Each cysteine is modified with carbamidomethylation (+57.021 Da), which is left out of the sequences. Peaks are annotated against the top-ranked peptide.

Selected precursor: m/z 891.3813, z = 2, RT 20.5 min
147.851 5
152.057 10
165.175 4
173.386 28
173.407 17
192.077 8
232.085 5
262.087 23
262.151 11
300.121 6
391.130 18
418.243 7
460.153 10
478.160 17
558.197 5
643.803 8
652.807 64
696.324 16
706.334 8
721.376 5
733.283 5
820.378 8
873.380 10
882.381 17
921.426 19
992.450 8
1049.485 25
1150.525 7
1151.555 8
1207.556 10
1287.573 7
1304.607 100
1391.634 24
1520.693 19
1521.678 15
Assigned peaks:
| m/z | ion |
|---|---|
| 262.15 | y2 |
| 418.24 | y4 |
| 706.33 | y7 |
| 820.38 | y8 |
| 921.43 | y9 |
| 1049.49 | y11 |
| 1150.53 | y12 |
| 1207.56 | y13 |
| 1304.61 | y14 |
| 652.81 | y14++ |
| 1391.63 | y15 |
| 696.32 | y15++ |
| 1520.69 | y16 |
| 262.09 | b2 |
| 391.13 | b3 |
| 478.16 | b4 |
| 733.28 | b7 |
| 1287.57 | y14-NH3 |
| 643.80 | y14-H2O++ |
| 460.15 | b4-H2O |
| 882.38 | prec-H2O++ |
Possible identities:
#1 TCESPGTGATNCGAGVSR [99%]
Error: +0.7 ppm
Explained intensity: 76%
Bond coverage: 11 of 17
Neutral mass: 1780.748 Da
Specificity: one end was not made by the enzyme

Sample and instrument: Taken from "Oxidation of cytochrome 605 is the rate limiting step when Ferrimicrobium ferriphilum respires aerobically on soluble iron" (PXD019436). Sample source (organism): Ferrimicrobium acidiphilum DSM 19497. Sample conditions: run type: fraction series; strain: DSM 19497; material: cells; fraction: basic reverse phase fraction 02. Proteolysis: trypsin. Instrument = Orbitrap Fusion; fragmentation = HCD.